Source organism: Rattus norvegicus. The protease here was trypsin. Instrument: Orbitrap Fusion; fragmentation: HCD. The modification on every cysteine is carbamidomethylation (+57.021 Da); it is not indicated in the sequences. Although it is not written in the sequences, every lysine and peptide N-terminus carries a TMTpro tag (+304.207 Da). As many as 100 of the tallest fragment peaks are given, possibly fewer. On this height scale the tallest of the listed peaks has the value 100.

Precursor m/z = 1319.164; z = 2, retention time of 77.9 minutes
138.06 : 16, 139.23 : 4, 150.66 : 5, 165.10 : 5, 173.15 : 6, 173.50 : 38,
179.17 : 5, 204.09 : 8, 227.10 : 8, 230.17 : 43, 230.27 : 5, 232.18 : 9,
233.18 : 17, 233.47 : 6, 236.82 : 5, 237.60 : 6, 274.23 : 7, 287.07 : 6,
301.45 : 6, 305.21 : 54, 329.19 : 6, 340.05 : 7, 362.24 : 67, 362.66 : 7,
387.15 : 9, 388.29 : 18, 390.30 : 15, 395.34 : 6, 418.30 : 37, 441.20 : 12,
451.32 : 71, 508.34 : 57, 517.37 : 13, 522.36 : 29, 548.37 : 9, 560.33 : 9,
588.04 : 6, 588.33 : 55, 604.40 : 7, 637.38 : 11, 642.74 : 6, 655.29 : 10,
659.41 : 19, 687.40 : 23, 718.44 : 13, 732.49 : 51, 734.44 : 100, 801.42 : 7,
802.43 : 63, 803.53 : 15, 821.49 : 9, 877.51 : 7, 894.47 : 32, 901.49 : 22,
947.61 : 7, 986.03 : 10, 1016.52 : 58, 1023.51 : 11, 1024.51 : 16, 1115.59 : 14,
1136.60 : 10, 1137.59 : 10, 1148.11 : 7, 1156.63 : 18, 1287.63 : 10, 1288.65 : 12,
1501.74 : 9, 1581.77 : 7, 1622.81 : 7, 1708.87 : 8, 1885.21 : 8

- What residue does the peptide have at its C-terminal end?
  K = lysine.

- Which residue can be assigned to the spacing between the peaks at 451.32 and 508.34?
  Measured gap 57.02 versus residue mass 57.02: a match to glycine (G).

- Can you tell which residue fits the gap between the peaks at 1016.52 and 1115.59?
  Peak-to-peak difference 99.07; matches valine (V), residue mass 99.07.

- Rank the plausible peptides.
  GPEVDVDVGDVDIECPEGK (99%)

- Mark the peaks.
  227.10 -> int(PE); 305.21 -> whole tag; 362.24 -> b1; 387.15 -> int(DVGD); 441.20 -> int(PEVD); 451.32 -> y1; 508.34 -> y2; 560.33 -> a3; 588.33 -> b3; 637.38 -> y3; 655.29 -> int(PEVDVD); 659.41 -> a4; 687.40 -> b4; 734.44 -> y4; 802.43 -> b5; 894.47 -> y5; 901.49 -> b6; 1016.52 -> b7; 1023.51 -> y6; 1115.59 -> b8; 1136.60 -> y7; 1137.59 -> y7 isotope; 1287.63 -> b10; 1288.65 -> b10 isotope; 1501.74 -> b12

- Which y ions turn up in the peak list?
  y1, y2, y3, y4, y5, y6 and y7.

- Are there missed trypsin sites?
  Count: 0.

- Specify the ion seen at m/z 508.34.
  The m/z 508.34 peak is y2, meaning the last 2 residues (GK), charge 1+.